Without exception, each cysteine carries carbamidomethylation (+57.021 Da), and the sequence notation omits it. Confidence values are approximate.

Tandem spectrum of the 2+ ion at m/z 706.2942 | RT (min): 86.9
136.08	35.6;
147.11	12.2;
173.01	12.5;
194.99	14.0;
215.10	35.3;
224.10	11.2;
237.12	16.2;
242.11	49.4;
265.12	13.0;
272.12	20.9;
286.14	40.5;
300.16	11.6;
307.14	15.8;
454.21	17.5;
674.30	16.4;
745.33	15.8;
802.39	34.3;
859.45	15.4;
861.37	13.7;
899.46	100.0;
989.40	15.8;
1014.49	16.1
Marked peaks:
136.08,immonium Y
147.11,y1+
242.11,b3-H2O+
307.14,y2+
454.21,y3+
674.30,y5+
745.33,y6+
989.40,y8+
Peptide: GTTYEDAGYFCK
Certainty: 99%
Mods: only the fixed ones | Theoretical neutral mass: 1410.5762 Da | Source protein: DUF7495 domain-containing protein (THAPS_23556, B5YNI6) | Stretches of unproven order: G1-Y4, E5-D6, G8-Y9

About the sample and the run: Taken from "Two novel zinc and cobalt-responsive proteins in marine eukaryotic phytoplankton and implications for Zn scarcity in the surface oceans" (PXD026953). Recorded for this sample: organism: Thalassiosira pseudonana; strain: CCMP1335; material: whole cells; treatment: zinc added (no cobalt); time: log phase; medium: EDTA-buffered trace metal seawater medium. Digestion enzyme: trypsin. Analysis was carried out on Q Exactive.